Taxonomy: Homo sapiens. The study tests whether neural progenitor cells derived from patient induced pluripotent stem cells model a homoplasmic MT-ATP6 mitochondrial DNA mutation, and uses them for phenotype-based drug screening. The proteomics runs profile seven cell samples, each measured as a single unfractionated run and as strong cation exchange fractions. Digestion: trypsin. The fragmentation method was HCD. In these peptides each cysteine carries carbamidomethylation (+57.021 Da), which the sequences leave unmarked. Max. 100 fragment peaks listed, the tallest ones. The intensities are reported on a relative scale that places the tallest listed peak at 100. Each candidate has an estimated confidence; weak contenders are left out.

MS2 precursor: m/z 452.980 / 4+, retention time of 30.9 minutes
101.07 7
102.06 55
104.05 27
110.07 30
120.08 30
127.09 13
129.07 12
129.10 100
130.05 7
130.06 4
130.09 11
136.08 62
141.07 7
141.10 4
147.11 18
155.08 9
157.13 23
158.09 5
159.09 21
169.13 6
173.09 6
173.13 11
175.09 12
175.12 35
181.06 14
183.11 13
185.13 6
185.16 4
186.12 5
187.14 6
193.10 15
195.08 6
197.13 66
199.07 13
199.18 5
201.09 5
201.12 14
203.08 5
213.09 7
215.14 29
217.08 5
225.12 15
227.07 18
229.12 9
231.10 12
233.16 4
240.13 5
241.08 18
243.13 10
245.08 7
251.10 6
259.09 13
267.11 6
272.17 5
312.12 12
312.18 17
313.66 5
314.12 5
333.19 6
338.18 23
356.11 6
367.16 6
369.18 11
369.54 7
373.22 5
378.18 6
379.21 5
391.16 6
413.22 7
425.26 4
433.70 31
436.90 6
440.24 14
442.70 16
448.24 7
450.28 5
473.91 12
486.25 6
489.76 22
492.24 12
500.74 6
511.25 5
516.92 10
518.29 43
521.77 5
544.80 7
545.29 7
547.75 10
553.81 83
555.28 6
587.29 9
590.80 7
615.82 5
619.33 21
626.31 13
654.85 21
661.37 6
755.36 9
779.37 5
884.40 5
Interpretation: ELEEAMAGERDKFRK (prob. 0.99)
Mods: none; Source protein: Lamin-B2 (LMNB2, Q03252); Residues: 337-351; Taxon: Homo sapiens
Ions assigned: {"147.11": "y1+", "450.28": "y3+", "425.26": "y6++", "518.29": "y8++", "553.81": "y9++", "369.54": "y9+++", "619.33": "y10++", "413.22": "y10+++", "654.85": "y11++", "436.90": "y11+++", "243.13": "b2+", "129.10": "y1-H2O+", "130.09": "y1-NH3+", "544.80": "y9-H2O++", "545.29": "y9-NH3++", "225.12": "b2-H2O+", "102.06": "a1+", "215.14": "a2+", "104.05": "imm. M", "120.08": "imm. F"}